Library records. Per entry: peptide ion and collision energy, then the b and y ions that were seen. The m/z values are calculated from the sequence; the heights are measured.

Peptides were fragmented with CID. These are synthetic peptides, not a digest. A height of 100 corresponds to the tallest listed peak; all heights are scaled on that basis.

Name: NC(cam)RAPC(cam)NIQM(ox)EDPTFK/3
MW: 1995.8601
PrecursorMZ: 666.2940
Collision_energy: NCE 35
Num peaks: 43
198.118 1 y3++
216.095 1 b3++
275.081 6 b2
294.181 4 y2
300.140 2 b5++
304.158 1 y5++
368.679 1 y6++
380.155 8 b6++
395.229 3 y3
431.182 17 b3
437.176 31 b7++
442.197 12 y7++
492.282 68 y4
493.718 100 b8++
502.219 44 b4
506.226 36 y8++
557.748 59 b9++
562.768 24 y9++
599.272 3 b5
607.309 25 y5
619.790 11 y10++
631.265 52 b10++
695.787 25 b11++
699.805 2 y11++
736.351 46 y6
748.331 52 y12++
753.300 79 b12++
759.302 14 b6
783.850 18 y13++
801.827 3 b13++
852.350 8 b14++
861.901 37 y14++
873.345 21 b7
883.387 72 y7
925.885 24 b15++
941.916 4 y15++
986.430 29 b8
1011.445 89 y8
1114.488 6 b9
1124.529 7 y9
1238.572 2 y10
1398.603 2 y11
1505.593 1 b12

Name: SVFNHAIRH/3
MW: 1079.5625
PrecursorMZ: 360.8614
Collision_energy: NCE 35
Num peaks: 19
156.077 1 y1
187.108 9 b2
213.135 1 y3++
248.653 1 y4++
293.143 1 b5++
312.178 1 y2
317.183 1 y5++
328.661 1 b6++
334.176 1 b3
374.204 2 y6++
425.262 1 y3
447.738 100 y7++
448.219 100 b4
496.299 1 y4
497.272 1 y8++
585.278 1 b5
633.358 1 y5
656.315 1 b6
747.401 1 y6

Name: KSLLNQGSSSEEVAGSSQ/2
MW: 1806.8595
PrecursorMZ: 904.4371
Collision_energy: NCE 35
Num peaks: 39
321.140 3 y3
329.218 1 b3
378.162 13 y4
442.302 11 b4
449.199 30 y5
458.248 1 b9++
501.764 1 b10++
548.267 12 y6
556.345 5 b5
566.286 1 b11++
630.807 2 b12++
677.310 9 y7
680.341 6 b13++
684.404 13 b6
715.860 9 b14++
741.425 7 b7
744.370 11 b15++
787.886 18 b16++
806.353 5 y8
828.457 15 b8
831.402 13 b17++
893.385 3 y9
915.489 9 b9
980.417 7 y10
1002.521 9 b10
1067.449 4 y11
1124.470 15 y12
1131.564 20 b11
1252.529 8 y13
1260.607 28 b12
1359.675 100 b13
1366.572 15 y14
1430.712 74 b14
1479.656 4 y15
1487.734 20 b15
1574.766 19 b16
1592.740 2 y16
1661.798 5 b17
1679.772 1 y17

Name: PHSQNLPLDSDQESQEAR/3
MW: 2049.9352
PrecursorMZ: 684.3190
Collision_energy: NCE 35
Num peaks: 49
235.119 8 b2
246.156 17 y2
252.132 2 y4++
295.648 1 y5++
322.151 4 b3
339.172 8 b6++
360.170 3 y6++
375.199 20 y3
387.698 14 b7++
424.199 11 y7++
444.240 12 b8++
450.210 8 b4
481.712 15 y8++
501.754 26 b9++
503.257 29 y4
525.228 27 y9++
545.270 21 b10++
564.253 19 b5
582.742 14 y10++
590.289 91 y5
602.783 49 b11++
639.284 8 y11++
666.813 98 b12++
677.337 100 b6
719.332 78 y6
731.334 67 b13++
744.352 11 y13++
774.850 20 b14++
801.374 7 y14++
838.879 20 b15++
847.390 46 y7
865.403 2 y15++
887.473 38 b8
903.400 34 b16++
908.919 6 y16++
938.919 27 b17++
962.417 29 y8
977.448 1 y17++
1002.500 25 b9
1049.449 27 y9
1089.532 7 b10
1164.476 19 y10
1204.559 13 b11
1277.560 5 y11
1332.618 1 b12
1374.613 5 y12
1461.661 1 b13
1487.697 1 y13
1548.693 1 b14

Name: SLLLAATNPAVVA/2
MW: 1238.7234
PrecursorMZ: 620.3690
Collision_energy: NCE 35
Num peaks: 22
189.123 11 y2
201.123 1 b2
288.192 1 y3
314.207 5 b3
359.229 1 y4
427.292 9 b4
456.282 17 y5
498.329 34 b5
569.366 23 b6
570.325 29 y6
670.413 24 b7
671.372 23 y7
742.409 54 y8
784.456 8 b8
813.446 9 y9
881.509 1 b9
926.531 3 y10
952.546 8 b10
1039.615 1 y11
1051.615 100 b11
1150.683 2 b12
1152.699 1 y12

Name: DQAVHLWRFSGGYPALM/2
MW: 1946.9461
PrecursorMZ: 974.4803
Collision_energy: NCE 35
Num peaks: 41
315.130 5 b3
334.180 1 y3
414.198 3 b4
431.232 36 y4
503.764 1 b8++
551.257 9 b5
577.299 1 b9++
594.296 5 y5
620.815 2 b10++
642.813 1 y11++
649.325 1 b11++
651.317 2 y6
664.341 19 b6
677.836 11 b12++
699.355 1 y12++
708.339 4 y7
759.368 33 b13++
767.885 14 y13++
795.371 3 y8
807.894 16 b14++
817.419 4 y14++
843.413 100 b15++
850.421 14 b7
852.938 3 y15++
916.967 26 y16++
942.439 9 y9
1006.522 13 b8
1098.540 21 y10
1153.590 10 b9
1240.622 13 b10
1284.619 39 y11
1297.644 10 b11
1354.665 10 b12
1397.703 19 y12
1517.728 85 b13
1534.762 21 y13
1614.781 1 b14
1633.831 2 y14
1685.818 1 b15
1704.868 1 y15
1798.902 1 b16

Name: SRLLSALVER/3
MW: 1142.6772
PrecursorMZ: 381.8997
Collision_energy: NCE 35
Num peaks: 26
175.119 3 y1
179.116 1 b3++
202.119 14 y3++
235.658 1 b4++
244.140 1 b2
258.661 35 y4++
279.174 4 b5++
294.179 11 y5++
304.162 39 y2
314.692 23 b6++
337.695 6 y6++
357.224 33 b3
371.235 59 b7++
394.237 1 y7++
403.230 100 y3
420.769 20 b8++
470.309 6 b4
485.290 3 b9++
516.314 24 y4
528.830 1 y9++
557.341 8 b5
587.351 4 y5
628.378 32 b6
674.383 2 y6
741.462 9 b7
787.467 1 y7

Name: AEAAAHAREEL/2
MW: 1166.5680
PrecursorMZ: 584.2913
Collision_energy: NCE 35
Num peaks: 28
201.087 10 b2
261.145 1 y2
272.124 12 b3
276.132 1 b6++
309.166 1 y5++
311.651 1 b7++
343.161 8 b4
377.696 15 y6++
389.701 3 b8++
390.187 3 y3
413.214 7 y7++
414.198 8 b5
448.733 19 y8++
454.223 15 b9++
484.251 100 y9++
518.744 91 b10++
546.288 15 y4
548.773 6 y10++
551.257 18 b6
617.325 35 y5
622.294 11 b7
754.384 59 y6
778.395 7 b8
825.421 33 y7
896.458 13 y8
907.438 4 b9
967.496 14 y9
1036.481 1 b10

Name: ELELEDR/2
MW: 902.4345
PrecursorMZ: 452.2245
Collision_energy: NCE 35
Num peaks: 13
175.119 66 y1
243.134 31 b2
290.146 68 y2
331.161 21 y5++
372.177 43 b3
387.703 28 y6++
419.188 100 y3
485.261 7 b4
532.273 49 y4
614.303 17 b5
661.315 57 y5
729.330 32 b6
774.399 11 y6

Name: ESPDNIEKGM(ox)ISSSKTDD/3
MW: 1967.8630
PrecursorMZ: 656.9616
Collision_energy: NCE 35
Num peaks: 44
217.082 3 b2
239.611 1 y4++
249.072 3 y2
283.127 1 y5++
314.135 1 b3
326.643 1 y6++
350.119 3 y3
370.159 7 y7++
426.701 6 y8++
429.162 1 b4
457.217 1 b8++
478.214 12 y4
500.219 4 y9++
528.729 5 y10++
543.205 4 b5
559.245 9 b10++
565.246 25 y5
592.777 36 y11++
615.787 19 b11++
652.278 1 y6
657.298 1 y12++
659.303 1 b12++
702.819 4 b13++
713.840 69 y13++
739.310 100 y7
746.335 1 b14++
770.862 14 y14++
785.331 4 b7
810.383 8 b15++
828.375 15 y15++
852.395 42 y8
860.907 6 b16++
876.901 76 y16++
913.426 1 b8
918.420 12 b17++
920.417 2 y17++
970.448 1 b9
999.430 1 y9
1056.451 5 y10
1117.483 1 b10
1184.546 1 y11
1230.567 1 b11
1313.589 1 y12
1491.663 1 b14